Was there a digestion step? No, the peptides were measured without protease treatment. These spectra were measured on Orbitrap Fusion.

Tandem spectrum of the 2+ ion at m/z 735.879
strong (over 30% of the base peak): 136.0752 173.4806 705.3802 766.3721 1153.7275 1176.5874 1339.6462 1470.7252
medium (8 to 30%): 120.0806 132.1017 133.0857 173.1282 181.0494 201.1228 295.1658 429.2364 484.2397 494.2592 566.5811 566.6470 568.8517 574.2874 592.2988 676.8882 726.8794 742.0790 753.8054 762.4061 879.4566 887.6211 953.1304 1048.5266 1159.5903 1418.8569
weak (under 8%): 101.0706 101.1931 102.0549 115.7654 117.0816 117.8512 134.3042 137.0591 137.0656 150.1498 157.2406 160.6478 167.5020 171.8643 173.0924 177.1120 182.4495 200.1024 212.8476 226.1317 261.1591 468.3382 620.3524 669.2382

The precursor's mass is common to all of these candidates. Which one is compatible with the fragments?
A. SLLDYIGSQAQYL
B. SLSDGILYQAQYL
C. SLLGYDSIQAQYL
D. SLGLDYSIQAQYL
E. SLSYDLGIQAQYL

Option A.

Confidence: 99%
Annotation: 101.0706: imm Q; 132.1017: y1; 136.0752: imm Y; 173.1282: a2; 200.1024: QA internal; 201.1228: b2; 295.1658: y2; 429.2364: b4; 494.2592: y4; 574.2874: b5-H2O; 592.2988: b5; 705.3802: b6; 726.8794: precursor-H2O++; 762.4061: b7; 766.3721: y7; 879.4566: y8; 1048.5266: b10; 1176.5874: b11; 1339.6462: b12